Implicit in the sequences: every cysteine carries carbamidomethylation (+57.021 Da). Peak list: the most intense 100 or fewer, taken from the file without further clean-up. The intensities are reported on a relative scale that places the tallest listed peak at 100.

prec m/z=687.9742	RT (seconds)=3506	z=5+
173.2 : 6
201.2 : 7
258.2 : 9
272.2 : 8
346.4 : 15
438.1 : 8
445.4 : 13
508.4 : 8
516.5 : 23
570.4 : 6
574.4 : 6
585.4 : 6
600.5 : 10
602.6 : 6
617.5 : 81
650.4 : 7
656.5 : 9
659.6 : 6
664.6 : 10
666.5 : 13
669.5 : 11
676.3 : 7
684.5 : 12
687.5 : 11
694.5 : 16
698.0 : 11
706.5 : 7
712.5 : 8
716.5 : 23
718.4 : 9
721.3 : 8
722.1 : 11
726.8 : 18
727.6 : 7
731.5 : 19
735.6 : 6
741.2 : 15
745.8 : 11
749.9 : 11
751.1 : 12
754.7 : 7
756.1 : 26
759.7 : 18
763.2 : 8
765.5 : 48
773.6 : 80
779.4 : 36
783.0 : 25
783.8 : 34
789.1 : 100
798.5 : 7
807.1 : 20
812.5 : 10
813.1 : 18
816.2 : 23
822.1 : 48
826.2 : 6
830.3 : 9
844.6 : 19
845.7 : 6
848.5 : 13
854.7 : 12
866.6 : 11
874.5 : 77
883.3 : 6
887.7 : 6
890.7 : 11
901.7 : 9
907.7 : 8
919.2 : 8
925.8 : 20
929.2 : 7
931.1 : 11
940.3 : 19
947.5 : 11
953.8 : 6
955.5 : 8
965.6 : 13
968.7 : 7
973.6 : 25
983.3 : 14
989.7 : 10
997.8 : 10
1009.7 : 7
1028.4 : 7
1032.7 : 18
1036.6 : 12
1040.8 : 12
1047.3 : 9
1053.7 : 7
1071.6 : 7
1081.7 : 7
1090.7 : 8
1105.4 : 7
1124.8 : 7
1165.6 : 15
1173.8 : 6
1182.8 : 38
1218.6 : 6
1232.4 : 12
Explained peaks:
- 173.2: b2
- 258.2: y2-NH3
- 272.2: b3
- 346.4: y3
- 445.4: y4
- 508.4: b5
- 516.5: y5
- 617.5: y6
- 664.6: b7
- 684.5: precursor-H2O^5
- 698.0: b14^2
- 716.5: y7
- 765.5: b8
- 773.6: y8
- 779.4: y17^2
- 789.1: b24^3
- 822.1: b25^3
- 866.6: b9
- 874.5: y9
- 890.7: b17^2
- 931.1: b18-H2O^2
- 940.3: b18^2
- 965.6: b10
- 973.6: y10
- 1036.6: b11
- 1040.8: b20^2
- 1173.8: b24-H2O^2
- 1182.8: b24^2
- 1232.4: b25^2
Candidate: DGVVHGVTTVAEKTKEQVSNVGGAVVTGVTAVAQK (prob. 99%)
Modifications: none
Chemical formula: C147H251N43O51
Monoisotopic mass: 3434.8369 Da
Precursor mass error: -0.7 ppm
Bonds covered: 21 of 34
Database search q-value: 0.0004
Organism: Pogona vitticeps
Measured neutral mass: 3434.835 Da
Order not fixed by the main ion series: D1-G2, V4-H5, G6-V7, E12-T14, K15-Q17, S19-N20, V21-A24, A33-K35

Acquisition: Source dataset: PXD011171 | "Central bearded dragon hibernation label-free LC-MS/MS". Sample from Pogona vitticeps. The protease used was trypsin. The instrument in this experiment was Orbitrap Fusion Lumos. Expect fragment mass errors of up to 0.5 m/z.